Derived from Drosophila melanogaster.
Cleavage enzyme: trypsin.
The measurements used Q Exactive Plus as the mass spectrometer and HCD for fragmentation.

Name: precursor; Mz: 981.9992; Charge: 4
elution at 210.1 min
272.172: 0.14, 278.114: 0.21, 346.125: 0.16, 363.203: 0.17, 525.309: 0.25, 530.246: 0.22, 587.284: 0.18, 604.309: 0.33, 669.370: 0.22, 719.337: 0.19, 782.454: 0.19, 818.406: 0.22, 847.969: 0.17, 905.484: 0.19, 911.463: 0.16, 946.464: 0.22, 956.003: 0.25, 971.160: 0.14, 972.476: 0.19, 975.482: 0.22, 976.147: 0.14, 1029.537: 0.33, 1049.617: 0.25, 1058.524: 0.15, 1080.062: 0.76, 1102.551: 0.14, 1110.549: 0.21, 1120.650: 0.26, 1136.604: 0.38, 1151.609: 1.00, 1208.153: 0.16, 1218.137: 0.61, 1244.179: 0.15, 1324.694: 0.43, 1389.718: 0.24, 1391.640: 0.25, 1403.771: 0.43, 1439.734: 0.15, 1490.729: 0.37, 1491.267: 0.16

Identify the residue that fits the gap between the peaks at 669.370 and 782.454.
With a residue mass of 113.084, leucine or isoleucine (L/I) matches the gap of 113.084.

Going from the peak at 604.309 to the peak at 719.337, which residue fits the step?
Measured gap 115.028 versus residue mass 115.027: a match to aspartate (D).

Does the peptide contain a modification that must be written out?
None.

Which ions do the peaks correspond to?
- 669.370: y6
- 782.454: y7
- 1049.617: y10
- 525.309: y10²⁺
- 1120.650: y11
- 1403.771: y14
- 847.969: y16²⁺
- 905.484: y17²⁺
- 956.003: y18²⁺
- 1029.537: y19²⁺
- 1080.062: y20²⁺
- 1136.604: y21²⁺
- 1218.137: y22²⁺
- 1324.694: y25²⁺
- 1439.734: y27²⁺
- 278.114: b3
- 604.309: b6
- 719.337: b7
- 818.406: b8
- 946.464: b9
- 1391.640: b14
- 587.284: b6-NH3

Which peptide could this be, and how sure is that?
  YGGINVDVQTTEGGVYITFTDYKPADAPGLLINHTGK 0.99

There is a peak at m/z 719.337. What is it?
m/z 719.337, ion b7, the first 7 residues (YGGINVD), charge 1+.